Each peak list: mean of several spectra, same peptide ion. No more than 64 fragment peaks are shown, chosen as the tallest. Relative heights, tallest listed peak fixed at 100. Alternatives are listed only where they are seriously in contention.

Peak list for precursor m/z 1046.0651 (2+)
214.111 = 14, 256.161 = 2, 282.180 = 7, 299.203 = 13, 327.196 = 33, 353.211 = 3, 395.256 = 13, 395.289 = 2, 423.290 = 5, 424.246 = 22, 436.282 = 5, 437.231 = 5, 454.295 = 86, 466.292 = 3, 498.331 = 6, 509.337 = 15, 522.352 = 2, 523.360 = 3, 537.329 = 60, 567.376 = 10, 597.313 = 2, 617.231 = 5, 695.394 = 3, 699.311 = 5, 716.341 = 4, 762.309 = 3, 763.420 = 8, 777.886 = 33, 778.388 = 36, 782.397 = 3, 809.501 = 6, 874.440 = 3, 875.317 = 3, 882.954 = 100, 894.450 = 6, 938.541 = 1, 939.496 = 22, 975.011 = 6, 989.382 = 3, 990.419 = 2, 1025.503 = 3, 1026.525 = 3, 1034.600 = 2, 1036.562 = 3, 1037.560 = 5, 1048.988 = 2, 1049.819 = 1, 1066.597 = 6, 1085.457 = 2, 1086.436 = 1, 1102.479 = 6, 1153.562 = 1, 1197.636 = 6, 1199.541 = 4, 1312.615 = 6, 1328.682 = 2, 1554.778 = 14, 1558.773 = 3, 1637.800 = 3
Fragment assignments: 454.295 (y4), 567.376 (y5), 809.501 (y7), 938.541 (y8), 1066.597 (y9), 1197.636 (y10), 1328.682 (y11), 1554.778 (y13), 777.886 (y13 2+), 882.954 (y15 2+), 939.496 (y16 2+), 975.011 (y17 2+), 214.111 (b3), 327.196 (b4), 424.246 (b5), 537.329 (b6), 763.420 (b8), 894.450 (b9), 1025.503 (b10), 1153.562 (b11), 1637.800 (b15), 436.282 (y4-H2O), 874.440 (y15-NH3 2+), 299.203 (a4), 509.337 (a6), 256.161 (int(AAL)), 282.180 (int(ALP)), 353.211 (int(AALP)), 395.256 (int(ALPL)), 437.231 (int(PLPE)), 617.231 (int(PEMMQ)), 699.311 (int(PLPEMM)), 778.388 (y13 2+ isotope)
Sequence: AAALPLPEMMQEEIIPPLK
Probability: 99%
Mods: none
Calculated mass: 2090.1156 Da
Matched intensity: 87%
Order not fixed by the main ion series: P7-E8, E13-I14, P16-K19

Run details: The sample is from Zea mays. Fragment ions were generated by CID.